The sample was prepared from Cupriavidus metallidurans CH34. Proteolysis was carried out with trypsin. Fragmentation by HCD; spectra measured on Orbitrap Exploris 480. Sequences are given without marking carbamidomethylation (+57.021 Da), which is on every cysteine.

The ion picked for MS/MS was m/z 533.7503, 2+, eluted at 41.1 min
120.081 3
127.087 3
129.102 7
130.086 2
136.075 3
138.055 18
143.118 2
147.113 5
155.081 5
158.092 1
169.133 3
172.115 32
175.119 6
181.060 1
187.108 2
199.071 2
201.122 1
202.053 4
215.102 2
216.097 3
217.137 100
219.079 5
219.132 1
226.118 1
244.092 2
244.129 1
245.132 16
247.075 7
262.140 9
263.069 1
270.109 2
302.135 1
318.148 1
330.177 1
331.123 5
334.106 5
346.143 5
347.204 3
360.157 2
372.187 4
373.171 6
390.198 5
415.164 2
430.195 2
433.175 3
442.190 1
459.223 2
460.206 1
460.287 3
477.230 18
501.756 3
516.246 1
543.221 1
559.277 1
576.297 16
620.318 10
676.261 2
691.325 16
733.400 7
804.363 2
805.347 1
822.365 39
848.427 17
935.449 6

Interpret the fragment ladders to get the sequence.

In neutral form, the 2+ precursor at m/z 533.7503 has a mass of 1065.486 Da.

y series, C-terminal end first, starting from the mass of water plus a proton (19.018):
y1 147.113: +128.095 = K
y2 262.140: +115.027 = D
y3 390.198: +128.058 = Q
y4 477.230: +87.032 = S
y5 576.297: +99.067 = V
y6 691.325: +115.028 = D
y7 822.365: +131.040 = M
y8 935.449: +113.084 = L/I
The last y ion falls 131.04 short of MH+, which corresponds to M

Answer: the peptide is MIMDVSQDK, with calculated mass 1065.483 Da. Caveat: nothing in these steps tells L from I.

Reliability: 99%
Fragment ions:
129.102  y1-H2O+
130.086  y1-NH3+
147.113  y1+
187.108  internal VS
215.102  internal DV
216.097  internal SQ
217.137  a2+
219.079  internal MD-CO
244.092  internal QD
244.129  y2-H2O+
245.132  b2+
247.075  internal MD
262.140  y2+
302.135  internal DVS
331.123  internal SQD
346.143  internal MDV
360.157  internal IMD
372.187  y3-H2O+
373.171  y3-NH3+
390.198  y3+
430.195  internal DVSQ
433.175  internal MDVS
459.223  y4-H2O+
460.206  y4-NH3+
477.230  y4+
559.277  y5-NH3+
576.297  y5+
691.325  y6+
822.365  y7+
935.449  y8+